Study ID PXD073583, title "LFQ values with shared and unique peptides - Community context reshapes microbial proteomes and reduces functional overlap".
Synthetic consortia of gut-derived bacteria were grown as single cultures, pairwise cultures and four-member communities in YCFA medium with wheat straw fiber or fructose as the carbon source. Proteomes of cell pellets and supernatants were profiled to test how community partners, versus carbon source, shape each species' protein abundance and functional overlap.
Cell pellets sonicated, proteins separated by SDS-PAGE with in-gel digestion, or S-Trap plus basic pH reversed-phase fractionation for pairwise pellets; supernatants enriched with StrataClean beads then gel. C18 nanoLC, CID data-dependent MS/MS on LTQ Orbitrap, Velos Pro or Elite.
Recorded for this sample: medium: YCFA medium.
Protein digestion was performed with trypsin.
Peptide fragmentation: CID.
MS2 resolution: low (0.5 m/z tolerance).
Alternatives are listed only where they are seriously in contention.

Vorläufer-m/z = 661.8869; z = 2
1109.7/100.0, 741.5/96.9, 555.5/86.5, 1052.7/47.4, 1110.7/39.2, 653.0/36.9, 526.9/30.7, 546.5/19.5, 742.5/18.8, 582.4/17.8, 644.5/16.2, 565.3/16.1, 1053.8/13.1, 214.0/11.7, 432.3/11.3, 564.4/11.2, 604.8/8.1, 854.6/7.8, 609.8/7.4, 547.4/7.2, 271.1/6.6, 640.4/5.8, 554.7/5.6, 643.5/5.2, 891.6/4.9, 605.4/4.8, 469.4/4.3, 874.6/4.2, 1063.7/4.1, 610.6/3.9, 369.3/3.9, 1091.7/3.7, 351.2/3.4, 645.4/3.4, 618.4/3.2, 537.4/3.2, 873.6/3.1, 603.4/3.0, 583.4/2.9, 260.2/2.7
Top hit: NVGPTIPLVGDLK
Est. probability: 0.99
Mods: none
Molecular formula: C60H103N15O18
Calculated monoisotopic mass: 1321.7606 Da
Precursor error: -1.0 ppm
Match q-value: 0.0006
Source protein: Acetolactate synthase (SAMN02745229_03603, A0A1M6DX04)
Location: 308-320
Observed mass: 1321.759 Da
Order taken from the database: P4-T5, L8-V9, G10-D11, L12-K13
Explained peaks:
mz,ion
260.2,y2
432.3,y4
644.5,y6
741.5,y7
854.6,y8
1052.7,y10
526.9,y10++
1109.7,y11
555.5,y11++
604.8,y12++
214.0,b2
271.1,b3
582.4,b6
891.6,b9
1063.7,b11
1091.7,y11-H2O
546.5,y11-H2O++
351.2,b4-NH3
564.4,b6-H2O
565.3,b6-NH3
873.6,b9-H2O
874.6,b9-NH3
653.0,precursor-H2O++
583.4,b6 isotope
645.4,y6 isotope
742.5,y7 isotope
1053.8,y10 isotope
1110.7,y11 isotope